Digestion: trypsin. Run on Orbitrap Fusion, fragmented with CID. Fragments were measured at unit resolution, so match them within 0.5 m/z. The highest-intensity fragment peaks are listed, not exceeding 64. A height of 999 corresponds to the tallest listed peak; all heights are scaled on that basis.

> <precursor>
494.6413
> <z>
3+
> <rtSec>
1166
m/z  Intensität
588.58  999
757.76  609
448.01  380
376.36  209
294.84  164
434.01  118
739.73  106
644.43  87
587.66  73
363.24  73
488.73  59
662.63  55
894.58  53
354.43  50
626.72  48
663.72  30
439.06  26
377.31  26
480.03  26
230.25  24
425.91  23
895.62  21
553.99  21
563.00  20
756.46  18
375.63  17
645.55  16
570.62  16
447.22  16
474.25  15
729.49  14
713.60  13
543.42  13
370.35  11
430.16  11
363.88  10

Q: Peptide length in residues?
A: 9 amino acid residues.

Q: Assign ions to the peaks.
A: 376.36 (y1 +K[+229.1629]); 588.58 (y3 +PD); 294.84 (y3++); 363.24 (y4++ +H); 644.43 (b4); 757.76 (b5 +L); 894.58 (b6 +H); 448.01 (b6++); 553.99 (b8++ +PD); 354.43 (y4-H2O++); 739.73 (b5-H2O); 439.06 (b6-H2O++); 488.73 (p-H2O+++); 377.31 (y1 isotope); 645.55 (b4 isotope); 895.62 (b6 isotope)

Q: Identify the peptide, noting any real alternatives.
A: [+229.1629]-LSLTLHPDK[+229.1629], 0.99

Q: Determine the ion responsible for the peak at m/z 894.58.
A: m/z 894.58 = b6; the first 6 residues (LSLTLH), charge 1+.

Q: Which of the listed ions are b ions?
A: b4, b5, b6 and b8.